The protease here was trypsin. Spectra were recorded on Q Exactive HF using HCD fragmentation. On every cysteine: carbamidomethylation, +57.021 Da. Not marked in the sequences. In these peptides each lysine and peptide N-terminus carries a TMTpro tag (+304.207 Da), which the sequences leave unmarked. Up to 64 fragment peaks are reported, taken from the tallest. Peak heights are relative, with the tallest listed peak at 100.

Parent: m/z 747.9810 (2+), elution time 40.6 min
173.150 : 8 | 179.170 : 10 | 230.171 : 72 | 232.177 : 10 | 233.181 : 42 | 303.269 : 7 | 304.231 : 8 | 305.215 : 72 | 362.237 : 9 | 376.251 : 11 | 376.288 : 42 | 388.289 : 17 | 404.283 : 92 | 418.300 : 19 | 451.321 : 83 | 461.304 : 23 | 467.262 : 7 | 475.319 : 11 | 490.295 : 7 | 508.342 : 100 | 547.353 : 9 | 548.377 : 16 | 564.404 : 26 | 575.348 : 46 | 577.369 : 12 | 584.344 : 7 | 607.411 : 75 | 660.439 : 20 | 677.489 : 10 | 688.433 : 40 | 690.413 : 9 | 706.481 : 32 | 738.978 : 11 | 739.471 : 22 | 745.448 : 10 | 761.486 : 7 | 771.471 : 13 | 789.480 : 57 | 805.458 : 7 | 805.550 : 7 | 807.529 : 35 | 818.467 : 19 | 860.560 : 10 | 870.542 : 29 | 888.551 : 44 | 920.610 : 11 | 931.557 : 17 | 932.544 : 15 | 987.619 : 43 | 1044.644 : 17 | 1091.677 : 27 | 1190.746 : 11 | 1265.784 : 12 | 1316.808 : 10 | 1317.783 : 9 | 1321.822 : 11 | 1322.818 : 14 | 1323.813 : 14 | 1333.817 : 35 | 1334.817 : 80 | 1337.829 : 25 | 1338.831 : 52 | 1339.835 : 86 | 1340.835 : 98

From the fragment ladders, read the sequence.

Converting the precursor at m/z 747.9810 (2+) to neutral mass gives 1493.947 Da.

y series, C-terminal residue first, counted from water plus a proton (19.018):
y1 451.321: +432.303 = K(+304.21)
y2 508.342: +57.021 = G
y3 607.411: +99.069 = V
y4 706.481: +99.070 = V
y5 807.529: +101.048 = T
y6 920.610: +113.081 = L/I
y8 1091.677: +171.067 = perhaps G + N (order unknown)
Delta mass, final y ion to intact peptide (MH+): 403.28 = V with the terminal +304.21

The b series is read from the N-terminus and starts from a proton (1.007):
b1 404.283: +403.276 = V with the terminal +304.21
b2 461.304: +57.021 = G
b3 575.348: +114.044 = N
b4 688.433: +113.085 = L/I
b5 789.480: +101.047 = T
b6 888.551: +99.071 = V
b7 987.619: +99.068 = V
b8 1044.644: +57.025 = G
MH+ - H2O - last b ion: 432.30 = K(+304.21)

Record: peptide VGNLTVVGK, matched; mass 1493.943 Da, calculated. Telling L from I takes more than these masses.

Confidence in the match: 99%
What each peak is: 451.321: y1 | 508.342: y2 | 607.411: y3 | 706.481: y4 | 807.529: y5 | 920.610: y6 | 1091.677: y8 | 404.283: b1 | 461.304: b2 | 575.348: b3 | 688.433: b4 | 789.480: b5 | 888.551: b6 | 987.619: b7 | 1044.644: b8 | 771.471: b5-H2O | 870.542: b6-H2O | 376.288: a1 | 547.353: a3 | 660.439: a4 | 761.486: a5 | 860.560: a6 | 738.978: parent-H2O++ | 739.471: parent-NH3++ | 305.215: whole tag